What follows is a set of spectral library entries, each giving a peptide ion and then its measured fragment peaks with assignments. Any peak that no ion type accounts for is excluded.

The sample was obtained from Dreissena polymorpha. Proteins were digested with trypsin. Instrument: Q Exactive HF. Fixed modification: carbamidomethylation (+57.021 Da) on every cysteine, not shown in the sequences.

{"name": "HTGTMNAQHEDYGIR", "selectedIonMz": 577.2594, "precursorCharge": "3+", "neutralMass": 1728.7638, "mz": [508.29, 889.42, 752.36, 239.11, 175.12, 623.31, 445.21, 823.35, 642.27, 1088.51, 1017.48, 571.26, 1000.45, 345.22, 1202.56, 605.30, 221.10, 695.29, 211.12, 841.35, 528.22, 746.34, 713.30, 734.35], "intensity": [100.0, 82.3, 69.5, 48.6, 40.5, 38.7, 32.4, 29.1, 19.3, 18.2, 17.4, 15.7, 14.9, 13.5, 8.4, 8.0, 7.9, 7.8, 7.8, 7.7, 7.3, 6.7, 6.4, 6.4], "annotation": ["y4", "y7", "y6", "b2", "y1", "y5", "y7++", "b8-H2O", "b6", "y9", "y8", "precursor-H2O+++", "y8-NH3", "y3", "y10", "y5-H2O", "b2-H2O", "b7-H2O", "a2", "b8", "b5", "y13++", "b7", "y6-H2O"]}
Confidence in the match: firm, 99%

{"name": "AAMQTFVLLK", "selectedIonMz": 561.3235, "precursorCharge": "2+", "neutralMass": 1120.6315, "mz": [86.10, 120.08, 104.05, 230.11, 115.09, 129.10, 143.08, 147.11, 720.47, 348.19, 130.09, 373.28, 260.20, 84.08, 260.11, 848.52, 831.50, 461.27, 619.42, 249.12, 101.07, 415.76, 212.10, 472.35], "intensity": [100.0, 85.8, 70.7, 51.2, 27.0, 23.1, 19.0, 18.1, 17.6, 14.2, 12.7, 12.4, 12.1, 12.0, 11.1, 9.8, 8.8, 8.6, 8.6, 7.2, 4.4, 4.3, 4.3, 3.6], "annotation": ["imm L/I", "imm F", "imm M", "internal-QT", "a2", "y1-H2O", "b2", "y1", "y6", "internal-TFV", "y1-NH3", "y3", "y2", "imm K-NH3", "internal-MQ", "y7", "y7-NH3", "internal-TFVL", "y5", "internal-TF", "imm Q", "y7-H2O++", "internal-QT-H2O", "y4"]}
Confidence in the match: firm, 99%

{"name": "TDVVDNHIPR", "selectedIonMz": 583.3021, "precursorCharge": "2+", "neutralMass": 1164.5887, "mz": [110.07, 272.17, 217.08, 751.39, 175.12, 850.45, 636.36, 316.15, 86.10, 189.09, 475.26, 385.25, 522.31, 318.68, 425.73, 949.52, 781.35], "intensity": [100.0, 71.9, 59.6, 55.3, 42.6, 42.3, 30.8, 28.7, 24.7, 18.7, 18.1, 10.4, 10.3, 10.2, 9.4, 7.7, 6.7], "annotation": ["imm H", "y2", "b2", "y6", "y1", "y7", "y5", "b3", "imm L/I", "a2", "y8++", "y3", "y4", "y5++", "y7++", "y8", "b7"]}
Confidence in the match: firm, 99%

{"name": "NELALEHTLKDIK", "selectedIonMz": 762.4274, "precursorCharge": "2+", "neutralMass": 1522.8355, "mz": [129.10, 110.07, 244.09, 260.20, 147.11, 357.18, 428.21, 854.50, 1167.66, 130.09, 1264.68, 216.10, 1096.64, 503.32], "intensity": [100.0, 66.7, 57.0, 52.8, 40.4, 19.2, 16.5, 15.2, 14.9, 14.7, 14.7, 13.0, 12.4, 11.8], "annotation": ["y1-H2O", "imm H", "b2", "y2", "y1", "b3", "b4", "y7", "y10", "y1-NH3", "b11", "a2", "y9", "y4"]}
Confidence in the match: firm, 99%

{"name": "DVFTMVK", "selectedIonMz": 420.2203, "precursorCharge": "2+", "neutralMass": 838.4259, "mz": [187.11, 362.15, 625.34, 72.08, 120.08, 246.18, 147.11, 104.05, 478.27, 231.11, 215.10, 129.10, 377.22, 249.12, 380.16, 233.09, 130.09, 84.08, 88.04, 221.13, 607.33, 205.10, 228.17], "intensity": [100.0, 15.9, 15.9, 15.6, 15.0, 13.5, 12.1, 10.2, 9.5, 9.3, 8.1, 7.7, 7.0, 6.1, 6.0, 4.7, 4.5, 4.1, 3.5, 2.5, 1.3, 1.2, 1.1], "annotation": ["a2", "internal-FTM-H2O", "y5", "imm V", "imm F", "y2", "y1", "imm M", "y4", "internal-FT-H2O", "b2", "y1-H2O", "y3", "internal-FT", "internal-FTM", "internal-TM", "y1-NH3", "imm K-NH3", "a1", "internal-FT-CO", "y5-H2O", "internal-TM-CO", "y2-H2O"]}
Confidence in the match: firm, 99%